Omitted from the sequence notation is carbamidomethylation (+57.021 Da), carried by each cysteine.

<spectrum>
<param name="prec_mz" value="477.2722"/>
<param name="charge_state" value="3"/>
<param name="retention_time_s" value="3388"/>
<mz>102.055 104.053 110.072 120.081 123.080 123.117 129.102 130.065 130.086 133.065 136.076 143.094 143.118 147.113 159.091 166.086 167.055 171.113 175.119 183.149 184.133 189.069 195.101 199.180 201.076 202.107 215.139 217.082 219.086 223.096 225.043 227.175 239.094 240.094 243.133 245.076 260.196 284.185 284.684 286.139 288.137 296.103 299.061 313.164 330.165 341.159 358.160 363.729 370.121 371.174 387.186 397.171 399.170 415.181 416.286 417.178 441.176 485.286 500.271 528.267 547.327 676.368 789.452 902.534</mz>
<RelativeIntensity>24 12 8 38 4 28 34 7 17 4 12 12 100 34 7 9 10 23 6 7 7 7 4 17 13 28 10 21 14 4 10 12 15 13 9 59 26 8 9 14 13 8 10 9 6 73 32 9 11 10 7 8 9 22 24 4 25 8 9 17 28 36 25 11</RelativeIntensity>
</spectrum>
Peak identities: 147.113: y1; 260.196: y2; 416.286: y4; 547.327: y5; 676.368: y6; 789.452: y7; 902.534: y8; 171.113: b2; 286.139: b3; 415.181: b4; 528.267: b5; 129.102: y1-H2O; 130.086: y1-NH3; 397.171: b4-H2O; 143.118: a2; 387.186: a4; 500.271: a5; 288.137: internal MGV; 358.160: internal IDE; 417.178: internal EMGV; 102.055: Imm-E; 104.053: Imm-M
Top hit: GIDEILLEMGVLK (firm, 99%)
PTMs: none
Formula: C64H112N14O20S
Mass error: +3.5 ppm
Matched intensity: 47%
Backbone bonds with an ion: 10 of 12
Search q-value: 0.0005
Protein: Type II secretion system protein E (Cthe_1107, A3DEG0)
Location: 8-20
Species: Acetivibrio thermocellus
Neutral mass: 1428.795 Da
Stretches of unproven order: G1-I2, G10-V11

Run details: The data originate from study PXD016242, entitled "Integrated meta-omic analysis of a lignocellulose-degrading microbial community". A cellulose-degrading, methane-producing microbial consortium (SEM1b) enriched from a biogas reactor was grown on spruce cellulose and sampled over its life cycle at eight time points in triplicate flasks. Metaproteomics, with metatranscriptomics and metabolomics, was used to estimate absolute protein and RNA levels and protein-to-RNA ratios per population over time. Experimental condition: organism: SEM1b microbial consortium (Ruminiclostridium thermocellum, Coprothermobacter proteolyticus, Methanothermobacter thermautotrophicus and others); material: cells from culture; medium: spruce cellulose medium; time: 18 h. Digest: trypsin. Mass spectrometer: Q Exactive. Fragmentation method: HCD.